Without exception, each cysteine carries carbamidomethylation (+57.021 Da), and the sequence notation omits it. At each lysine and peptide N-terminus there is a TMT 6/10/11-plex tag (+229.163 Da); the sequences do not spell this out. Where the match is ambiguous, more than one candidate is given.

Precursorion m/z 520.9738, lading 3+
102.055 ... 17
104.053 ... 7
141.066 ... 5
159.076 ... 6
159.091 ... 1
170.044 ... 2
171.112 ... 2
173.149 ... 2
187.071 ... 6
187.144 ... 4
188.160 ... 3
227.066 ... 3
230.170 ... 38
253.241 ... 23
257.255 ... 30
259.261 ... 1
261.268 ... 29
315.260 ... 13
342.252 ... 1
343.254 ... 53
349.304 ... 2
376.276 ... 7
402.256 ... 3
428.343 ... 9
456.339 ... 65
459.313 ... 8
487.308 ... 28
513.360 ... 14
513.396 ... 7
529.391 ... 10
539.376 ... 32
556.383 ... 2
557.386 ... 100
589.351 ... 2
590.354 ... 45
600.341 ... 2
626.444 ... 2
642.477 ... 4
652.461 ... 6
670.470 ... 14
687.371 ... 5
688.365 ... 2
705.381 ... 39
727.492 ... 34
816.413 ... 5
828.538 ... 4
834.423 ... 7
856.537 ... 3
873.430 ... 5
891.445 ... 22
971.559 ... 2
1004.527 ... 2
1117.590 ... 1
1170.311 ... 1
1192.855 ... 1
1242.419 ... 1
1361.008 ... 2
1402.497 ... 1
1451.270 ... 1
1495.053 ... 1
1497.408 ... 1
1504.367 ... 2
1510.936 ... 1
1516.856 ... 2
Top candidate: LITLGEDMT[Dehydrated]K [90%]
Mods: dehydration on T9; Formula: C64[13C]8H123N13[15N]2O20S; Calculated mass: 1559.8999 Da; Intensity explained: 75%; Cleavages seen: 9 of 9; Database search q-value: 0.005; Neutral mass: 1559.900 Da; Order taken from the database: none
Fragment ions:
102.055 ... 17 "immonium E"
104.053 ... 7 "immonium M"
141.066 ... 5 "unknown"
159.076 ... 6 "int. GE-CO"
159.091 ... 1 "unknown"
170.044 ... 2 "unknown"
171.112 ... 2 "int. LG"
173.149 ... 2 "unknown"
187.071 ... 6 "int. GE"
187.144 ... 4 "unknown"
188.160 ... 3 "unknown"
227.066 ... 3 "unknown"
230.170 ... 38 "intact tag"
253.241 ... 23 "unknown"
257.255 ... 30 "unknown"
259.261 ... 1 "unknown"
261.268 ... 29 "unknown"
315.260 ... 13 "a1"
342.252 ... 1 "unknown"
343.254 ... 53 "b1"
349.304 ... 2 "unknown"
376.276 ... 7 "y1"
402.256 ... 3 "unknown"
428.343 ... 9 "a2"
456.339 ... 65 "b2"
459.313 ... 8 "y2"
487.308 ... 28 "unknown"
513.360 ... 14 "unknown"
513.396 ... 7 "unknown"
529.391 ... 10 "a3"
539.376 ... 32 "b3-H2O"
556.383 ... 2 "unknown"
557.386 ... 100 "b3"
589.351 ... 2 "unknown"
590.354 ... 45 "y3"
600.341 ... 2 "unknown"
626.444 ... 2 "unknown"
642.477 ... 4 "a4"
652.461 ... 6 "b4-H2O"
670.470 ... 14 "b4"
687.371 ... 5 "y4-H2O"
688.365 ... 2 "unknown"
705.381 ... 39 "y4"
727.492 ... 34 "b5"
816.413 ... 5 "y5-H2O"
828.538 ... 4 "a6"
834.423 ... 7 "y5"
856.537 ... 3 "b6"
873.430 ... 5 "y6-H2O"
891.445 ... 22 "y6"
971.559 ... 2 "b7"
1004.527 ... 2 "y7"
1117.590 ... 1 "unknown"
1170.311 ... 1 "unknown"
1192.855 ... 1 "unknown"
1242.419 ... 1 "unknown"
1361.008 ... 2 "unknown"
1402.497 ... 1 "unknown"
1451.270 ... 1 "unknown"
1495.053 ... 1 "unknown"
1497.408 ... 1 "unknown"
1504.367 ... 2 "unknown"
1510.936 ... 1 "unknown"
1516.856 ... 2 "unknown"

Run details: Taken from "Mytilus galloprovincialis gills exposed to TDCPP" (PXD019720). This one is from Mytilus galloprovincialis. Sample conditions: run type: fraction series; material: gills; mixed conditions: control, solvent control (acetone) and TDCPP 10 µg/L at 7 and 28 days; extract: high pH reversed-phase peptide fraction; fraction: fraction 5. Digestion was done with trypsin. Tandem mass spectra were obtained on LTQ Orbitrap Elite.